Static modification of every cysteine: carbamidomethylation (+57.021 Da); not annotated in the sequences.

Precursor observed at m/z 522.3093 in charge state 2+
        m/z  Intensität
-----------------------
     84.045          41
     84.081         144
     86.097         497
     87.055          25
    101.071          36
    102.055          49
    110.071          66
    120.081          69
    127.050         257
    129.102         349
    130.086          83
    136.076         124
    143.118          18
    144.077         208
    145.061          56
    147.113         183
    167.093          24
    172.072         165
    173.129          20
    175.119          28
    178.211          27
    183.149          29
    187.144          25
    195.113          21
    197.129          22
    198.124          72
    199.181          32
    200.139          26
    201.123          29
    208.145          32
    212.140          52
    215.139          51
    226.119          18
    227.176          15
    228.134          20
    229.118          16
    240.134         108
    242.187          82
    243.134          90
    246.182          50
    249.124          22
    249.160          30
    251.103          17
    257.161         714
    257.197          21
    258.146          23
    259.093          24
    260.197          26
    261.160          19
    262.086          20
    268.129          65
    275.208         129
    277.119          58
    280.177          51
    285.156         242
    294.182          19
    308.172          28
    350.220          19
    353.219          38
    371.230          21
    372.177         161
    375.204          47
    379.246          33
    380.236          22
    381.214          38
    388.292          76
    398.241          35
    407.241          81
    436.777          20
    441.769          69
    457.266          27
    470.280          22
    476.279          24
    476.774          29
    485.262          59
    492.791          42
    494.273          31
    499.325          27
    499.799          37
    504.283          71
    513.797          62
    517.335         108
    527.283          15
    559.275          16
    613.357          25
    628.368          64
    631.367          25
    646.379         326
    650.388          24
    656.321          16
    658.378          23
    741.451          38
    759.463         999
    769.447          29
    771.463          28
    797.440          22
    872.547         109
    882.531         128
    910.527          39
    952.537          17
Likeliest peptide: (ac)-ELLEIEKK
P(correct): 85%
Not ruled out: another sequence or form (confidence 15%)
Elemental formula: C47H82N10O16 | Precursor mass error: +12.5 ppm | Measured neutral mass: 1042.604 Da | Order taken from the database: I5-E6
Peak assignments: y6 at 759.46, imm(L/I) at 86.10, y1-H2O at 129.10, y5 at 646.38, y1 at 147.11, internal EIE at 372.18, imm(K-NH3) at 84.08, y2 at 275.21, y7 at 872.55, y4 at 517.34, y1-NH3 at 130.09, y5-H2O at 628.37, internal LEIE at 485.26, imm(E) at 102.06, imm(E-H2O) at 84.05, y6-H2O at 741.45, y4-H2O at 499.33, y6²⁺ at 380.24, y6-H2O²⁺ at 371.23, y2-H2O at 257.20, y7²⁺ at 436.78

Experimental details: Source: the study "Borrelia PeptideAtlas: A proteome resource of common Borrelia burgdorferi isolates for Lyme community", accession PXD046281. The sample under study is from Borreliella burgdorferi. Proteome resource for common Borrelia burgdorferi isolates, built from total proteome, secretome and membrane proteome datasets of laboratory and infective isolates grown under different conditions. These runs cover B31 in stationary phase, surface-biotinylated membrane proteome of B31-5A4, and a high pH fractionated total proteome of B31-5A4. Experimental condition: run type: fraction series; strain: B31-5A4; extract: total proteome, high pH reversed-phase fractionation; fraction: fraction 13.